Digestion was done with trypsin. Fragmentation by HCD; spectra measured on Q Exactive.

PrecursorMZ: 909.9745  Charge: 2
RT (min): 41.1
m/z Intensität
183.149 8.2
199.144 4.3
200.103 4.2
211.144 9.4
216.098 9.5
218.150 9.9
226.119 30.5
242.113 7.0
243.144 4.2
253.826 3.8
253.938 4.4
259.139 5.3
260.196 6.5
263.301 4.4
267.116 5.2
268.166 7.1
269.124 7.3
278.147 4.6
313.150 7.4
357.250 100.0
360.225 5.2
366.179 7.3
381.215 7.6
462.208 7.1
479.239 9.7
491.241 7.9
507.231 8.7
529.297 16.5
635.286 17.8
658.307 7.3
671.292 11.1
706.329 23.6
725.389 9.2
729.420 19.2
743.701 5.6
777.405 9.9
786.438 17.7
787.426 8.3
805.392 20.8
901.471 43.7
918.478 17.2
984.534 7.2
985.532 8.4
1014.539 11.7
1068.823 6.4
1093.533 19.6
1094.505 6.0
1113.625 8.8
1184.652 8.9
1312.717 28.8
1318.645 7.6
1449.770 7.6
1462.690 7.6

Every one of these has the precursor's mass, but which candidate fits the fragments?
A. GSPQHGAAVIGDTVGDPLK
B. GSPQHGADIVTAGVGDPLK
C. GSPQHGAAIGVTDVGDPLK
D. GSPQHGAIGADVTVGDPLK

Selected: A, GSPQHGAAVIGDTVGDPLK. The number of matched b and y ions is 18 for A, 11 for B, 13 for C and 14 for D.

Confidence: 99%
Explained peaks: 183.149 [internal PL-CO] | 200.103 [internal GAA] | 211.144 [internal PL] | 226.119 [internal PQ] | 242.113 [b3] | 260.196 [y2] | 313.150 [internal SPQ] | 357.250 [y3] | 479.239 [a5] | 507.231 [b5] | 529.297 [y5] | 635.286 [b7] | 706.329 [b8] | 725.389 [y15++] | 729.420 [y7] | 777.405 [a9] | 805.392 [b9] | 901.471 [y9] | 918.478 [b10] | 1014.539 [y10] | 1113.625 [y11] | 1184.652 [y12] | 1312.717 [y14] | 1449.770 [y15] | 1462.690 [b16]